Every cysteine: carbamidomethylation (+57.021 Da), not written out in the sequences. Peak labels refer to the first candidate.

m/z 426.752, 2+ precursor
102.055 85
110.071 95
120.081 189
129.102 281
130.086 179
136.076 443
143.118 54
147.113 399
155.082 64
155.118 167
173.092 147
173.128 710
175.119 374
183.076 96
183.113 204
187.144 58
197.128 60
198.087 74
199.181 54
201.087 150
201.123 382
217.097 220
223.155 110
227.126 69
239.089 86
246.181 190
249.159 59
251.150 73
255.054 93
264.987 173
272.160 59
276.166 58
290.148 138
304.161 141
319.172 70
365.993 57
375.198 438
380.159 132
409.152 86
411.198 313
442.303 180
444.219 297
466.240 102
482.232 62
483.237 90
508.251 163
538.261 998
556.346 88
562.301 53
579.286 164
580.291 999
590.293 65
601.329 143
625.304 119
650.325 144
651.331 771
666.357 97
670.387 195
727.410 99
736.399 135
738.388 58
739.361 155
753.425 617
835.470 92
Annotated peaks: nothing assigned
Potential peptides: unknown

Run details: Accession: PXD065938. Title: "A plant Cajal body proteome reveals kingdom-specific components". The sample was prepared from Nicotiana benthamiana. Sample conditions: material: leaf nuclear fractions and isolated Cajal bodies; extract: fluorescence-activated sorted nuclei and particles, crosslink reversed; method: label-free, Orbitrap Exploris 480, top20 HCD; pooled peak list. Protein digestion was performed with trypsin. Peaks come from MaxQuant's processed lists, in which most multiply charged fragments are given as 1+.